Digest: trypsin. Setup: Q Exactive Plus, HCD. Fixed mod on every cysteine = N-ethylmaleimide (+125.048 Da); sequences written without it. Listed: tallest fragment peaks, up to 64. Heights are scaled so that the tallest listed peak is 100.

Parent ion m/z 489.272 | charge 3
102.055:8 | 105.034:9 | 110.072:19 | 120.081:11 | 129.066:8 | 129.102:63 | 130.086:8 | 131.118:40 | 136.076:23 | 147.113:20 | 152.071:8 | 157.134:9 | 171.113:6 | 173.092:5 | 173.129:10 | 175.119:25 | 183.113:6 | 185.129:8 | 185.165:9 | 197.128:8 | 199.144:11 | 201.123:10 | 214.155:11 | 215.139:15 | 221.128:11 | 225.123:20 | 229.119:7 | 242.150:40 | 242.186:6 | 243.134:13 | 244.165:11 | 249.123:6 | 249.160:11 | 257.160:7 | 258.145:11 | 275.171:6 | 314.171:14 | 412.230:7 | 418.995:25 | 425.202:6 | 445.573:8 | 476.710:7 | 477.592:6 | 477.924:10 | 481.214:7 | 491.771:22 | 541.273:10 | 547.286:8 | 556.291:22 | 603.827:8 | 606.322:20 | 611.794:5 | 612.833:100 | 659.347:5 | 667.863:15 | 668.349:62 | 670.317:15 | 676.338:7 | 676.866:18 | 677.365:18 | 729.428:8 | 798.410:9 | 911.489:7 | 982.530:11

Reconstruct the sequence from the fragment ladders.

The neutral mass is 1464.794 Da for the 3+ precursor at m/z 489.272.

y series | from C-terminus | start H2O + H+ (19.018):
y1 147.113: +128.095 = K
y2 275.171: +128.058 = Q
y3 412.230: +137.059 = H
y4 541.273: +129.043 = E
y5 670.317: +129.044 = E
y6 798.410: +128.093 = K
y7 911.489: +113.079 = L/I
y8 982.530: +71.041 = A
The last y ion falls 483.27 short of MH+, which corresponds to a gap, not read here

Combined: <gap 483.27>ALKEEHQK. These steps give only the mass of each gap. L is written for L/I.

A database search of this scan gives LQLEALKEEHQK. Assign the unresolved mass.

- LQLE: calculated 483.269, observed 483.27
Calculated mass 1464.794 Da; observed 1464.794 Da.

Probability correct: 0.99
Explained peaks: 102.055 [immonium E]; 110.072 [immonium H]; 129.102 [y1-H2O]; 130.086 [y1-NH3]; 147.113 [y1]; 157.134 [internal AL-CO]; 185.129 [internal AL]; 214.155 [a2]; 215.139 [internal LE-CO]; 225.123 [b2-NH3]; 242.150 [b2]; 242.186 [internal LK]; 243.134 [internal LE]; 257.160 [y2-H2O]; 258.145 [y2-NH3]; 275.171 [y2]; 314.171 [internal LEA]; 412.230 [y3]; 491.771 [y8^2+]; 541.273 [y4]; 547.286 [y9-H2O^2+]; 556.291 [y9^2+]; 603.827 [y10-H2O^2+]; 612.833 [y10^2+]; 667.863 [y11-H2O^2+]; 668.349 [y11-NH3^2+]; 670.317 [y5]; 676.866 [y11^2+]; 677.365 [y11^2+ isotope]; 798.410 [y6]; 911.489 [y7]; 982.530 [y8]